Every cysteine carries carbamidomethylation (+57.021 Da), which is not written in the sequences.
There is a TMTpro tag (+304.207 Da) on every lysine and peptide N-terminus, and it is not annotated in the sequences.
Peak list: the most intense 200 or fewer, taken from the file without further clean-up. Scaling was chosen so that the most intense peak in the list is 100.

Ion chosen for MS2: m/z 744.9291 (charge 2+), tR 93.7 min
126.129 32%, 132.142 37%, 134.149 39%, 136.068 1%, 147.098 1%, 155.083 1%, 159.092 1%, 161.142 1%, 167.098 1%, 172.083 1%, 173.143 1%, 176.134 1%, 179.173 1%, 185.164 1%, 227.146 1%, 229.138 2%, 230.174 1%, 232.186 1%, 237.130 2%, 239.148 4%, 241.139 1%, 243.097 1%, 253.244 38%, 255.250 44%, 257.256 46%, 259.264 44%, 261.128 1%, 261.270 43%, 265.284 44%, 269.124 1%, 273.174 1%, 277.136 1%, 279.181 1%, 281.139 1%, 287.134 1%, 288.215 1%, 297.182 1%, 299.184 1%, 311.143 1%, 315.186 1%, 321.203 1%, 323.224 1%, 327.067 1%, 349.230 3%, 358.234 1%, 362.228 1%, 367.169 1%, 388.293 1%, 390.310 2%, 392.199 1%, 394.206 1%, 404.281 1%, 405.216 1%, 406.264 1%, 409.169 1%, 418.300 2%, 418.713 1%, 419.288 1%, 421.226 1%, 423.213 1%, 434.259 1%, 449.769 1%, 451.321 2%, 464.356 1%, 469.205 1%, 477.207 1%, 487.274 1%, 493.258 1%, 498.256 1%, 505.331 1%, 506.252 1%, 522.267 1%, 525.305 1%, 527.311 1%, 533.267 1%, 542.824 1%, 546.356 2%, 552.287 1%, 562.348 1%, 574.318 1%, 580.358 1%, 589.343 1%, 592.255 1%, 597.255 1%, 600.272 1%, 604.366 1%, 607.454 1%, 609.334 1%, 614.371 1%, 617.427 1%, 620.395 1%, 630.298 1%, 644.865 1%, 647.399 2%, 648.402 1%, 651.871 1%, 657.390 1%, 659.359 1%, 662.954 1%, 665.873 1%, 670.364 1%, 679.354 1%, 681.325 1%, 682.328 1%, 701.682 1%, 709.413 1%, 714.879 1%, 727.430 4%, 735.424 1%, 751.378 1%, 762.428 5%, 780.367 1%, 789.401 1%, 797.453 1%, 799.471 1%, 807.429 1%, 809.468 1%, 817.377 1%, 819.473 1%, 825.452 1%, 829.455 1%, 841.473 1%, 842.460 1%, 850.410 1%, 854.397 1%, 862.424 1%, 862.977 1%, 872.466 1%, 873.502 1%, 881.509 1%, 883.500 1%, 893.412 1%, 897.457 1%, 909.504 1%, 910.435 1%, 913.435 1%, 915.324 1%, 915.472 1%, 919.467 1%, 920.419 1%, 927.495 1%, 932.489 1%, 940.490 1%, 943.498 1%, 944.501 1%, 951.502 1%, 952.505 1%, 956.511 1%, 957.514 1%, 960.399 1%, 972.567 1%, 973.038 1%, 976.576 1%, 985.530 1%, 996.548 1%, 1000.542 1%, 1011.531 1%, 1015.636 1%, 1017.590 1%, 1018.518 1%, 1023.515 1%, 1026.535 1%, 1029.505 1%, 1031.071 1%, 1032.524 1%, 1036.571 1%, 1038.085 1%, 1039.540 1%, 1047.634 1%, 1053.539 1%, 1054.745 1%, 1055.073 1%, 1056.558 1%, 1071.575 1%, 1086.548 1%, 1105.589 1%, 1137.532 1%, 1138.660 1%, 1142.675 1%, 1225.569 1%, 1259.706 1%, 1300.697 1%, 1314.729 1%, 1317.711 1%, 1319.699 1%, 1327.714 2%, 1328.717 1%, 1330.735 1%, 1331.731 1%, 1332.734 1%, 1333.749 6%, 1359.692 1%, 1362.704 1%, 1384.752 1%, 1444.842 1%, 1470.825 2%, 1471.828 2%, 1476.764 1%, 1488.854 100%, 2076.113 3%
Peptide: IQTDFEK (probable, 90%)
Formula: C55[13C]14H111N11[15N]4O20; Calculated monoisotopic mass: 1487.8481 Da; Backbone bonds with an ion: 6 of 6; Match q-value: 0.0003; Protein match: Splicing factor 3A subunit 3 (Sf3a3, G3HE04); Residues: 213-219; Neutral mass: 1487.844 Da
What each peak is:
m/z 126.129: reporter ion
m/z 132.142: reporter ion
m/z 134.149: reporter ion
m/z 390.310: a1
m/z 418.300: b1
m/z 451.321: y1
m/z 546.356: b2
m/z 562.348: y2-H2O
m/z 580.358: y2
m/z 647.399: b3
m/z 648.402: b3 M+1
m/z 709.413: y3-H2O
m/z 727.430: y3
m/z 762.428: b4
m/z 842.460: y4
m/z 881.509: a5
m/z 909.504: b5
m/z 943.498: y5
m/z 944.501: y5 M+1
m/z 1053.539: y6-H2O
m/z 1071.575: y6
m/z 1488.854: p

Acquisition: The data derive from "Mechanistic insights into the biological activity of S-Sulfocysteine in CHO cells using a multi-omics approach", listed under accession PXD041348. This sample is of Cricetulus griseus origin. Recorded for this sample: run type: fraction series; strain: CHO-K1 GS; material: cells; extract: tryptic peptides, high pH reversed-phase fraction; fraction: fraction 2. Proteins were digested with trypsin. Instrument for these spectra: timsTOF Pro.